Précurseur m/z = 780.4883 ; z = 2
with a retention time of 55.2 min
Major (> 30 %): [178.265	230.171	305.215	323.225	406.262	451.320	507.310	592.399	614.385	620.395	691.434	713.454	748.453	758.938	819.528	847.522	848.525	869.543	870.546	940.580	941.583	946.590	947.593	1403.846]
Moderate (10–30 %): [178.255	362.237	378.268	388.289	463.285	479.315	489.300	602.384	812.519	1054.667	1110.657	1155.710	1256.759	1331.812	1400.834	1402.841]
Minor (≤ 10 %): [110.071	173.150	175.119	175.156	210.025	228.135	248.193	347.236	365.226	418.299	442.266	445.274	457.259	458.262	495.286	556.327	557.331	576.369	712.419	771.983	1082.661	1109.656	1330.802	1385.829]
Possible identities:
* [TMTpro]-TITLNVYK[TMTpro] [80%]
* [TMTpro]-TTILNVYK[TMTpro] [15%]
Two adjacent residues could be the other way round.
Ion assignments (best match): {"y2": 614.385, "y1": 451.320, "b5+i": 848.525, "b5": 847.522, "b1": 406.262, "b3": 620.395, "y3": 713.454, "intact tag": 305.215, "b6": 946.590, "a5": 819.528, "y5": 940.580, "a3": 592.399, "b3-H2O": 602.384, "a1": 378.268, "b7": 1109.656, "int ITLN": 442.266}

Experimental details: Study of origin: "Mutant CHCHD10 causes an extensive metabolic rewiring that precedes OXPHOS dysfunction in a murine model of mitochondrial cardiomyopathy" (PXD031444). The biological material was derived from Mus musculus. Conditions of this sample: material: heart. Protein cleavage by trypsin. Fragmentation by HCD; spectra measured on Orbitrap Fusion Lumos.